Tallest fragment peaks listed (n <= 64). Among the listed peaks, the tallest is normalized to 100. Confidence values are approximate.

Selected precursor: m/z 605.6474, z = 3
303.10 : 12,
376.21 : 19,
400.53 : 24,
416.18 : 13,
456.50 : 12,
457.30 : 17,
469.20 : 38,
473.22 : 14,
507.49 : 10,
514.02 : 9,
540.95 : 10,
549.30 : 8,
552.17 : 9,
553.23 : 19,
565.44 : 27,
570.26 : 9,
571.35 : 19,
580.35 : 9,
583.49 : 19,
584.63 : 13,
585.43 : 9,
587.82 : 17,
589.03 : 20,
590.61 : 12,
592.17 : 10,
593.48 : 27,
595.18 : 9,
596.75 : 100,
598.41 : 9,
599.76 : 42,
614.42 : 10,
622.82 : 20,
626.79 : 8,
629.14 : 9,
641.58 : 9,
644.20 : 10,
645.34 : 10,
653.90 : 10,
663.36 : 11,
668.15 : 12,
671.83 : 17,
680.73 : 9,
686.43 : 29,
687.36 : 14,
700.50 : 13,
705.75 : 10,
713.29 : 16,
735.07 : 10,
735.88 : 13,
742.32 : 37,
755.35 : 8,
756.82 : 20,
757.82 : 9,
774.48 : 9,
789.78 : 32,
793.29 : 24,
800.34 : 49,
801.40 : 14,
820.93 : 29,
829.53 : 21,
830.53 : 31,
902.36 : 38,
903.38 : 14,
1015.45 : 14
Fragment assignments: {"y2 +QR": 303.10, "y3 +I": 416.18, "y4 +H": 553.23, "y5 +C[Carbamidomethyl]": 713.29, "y6 +S": 800.34, "y7++ +I": 457.30, "y9++ +SE": 565.44, "b3 +[TMT6plex]-LLD": 571.35, "b4 +D": 686.43, "b6 +SE": 902.36, "b7 +I": 1015.45, "b10++ +SC[Carbamidomethyl]H": 700.50, "b11++ +I": 756.82, "b12++ +Q": 820.93, "b5-H2O": 755.35, "y10++ or b9-H2O++": 622.82, "precursor-H2O+++": 599.76, "b4 13C": 687.36, "y6 13C": 801.40, "b6 13C": 903.38}
Top hit: [TMT6plex]-LLDDSEISC[Carbamidomethyl]HIQR [99%]
Modified residues: a TMT 6/10/11-plex tag on the N-terminus and carbamidomethylation on C9; Molecular formula: C73[13C]4H128N21[15N]O26S; Monoisotopic mass: 1813.9195 Da; Error: +0.5 ppm; Cleavages seen: 9 of 12; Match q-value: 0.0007; Protein match: FERM domain-containing protein 3 (FRMD3, A2A2Y4); Observed mass: 1813.920 Da

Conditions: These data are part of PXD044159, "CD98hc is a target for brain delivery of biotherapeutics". The biological source of the sample is Homo sapiens. Protease used: trypsin. Instrument = Orbitrap Fusion; fragmentation = CID. The fragment scans are low resolution (about ±0.5 m/z).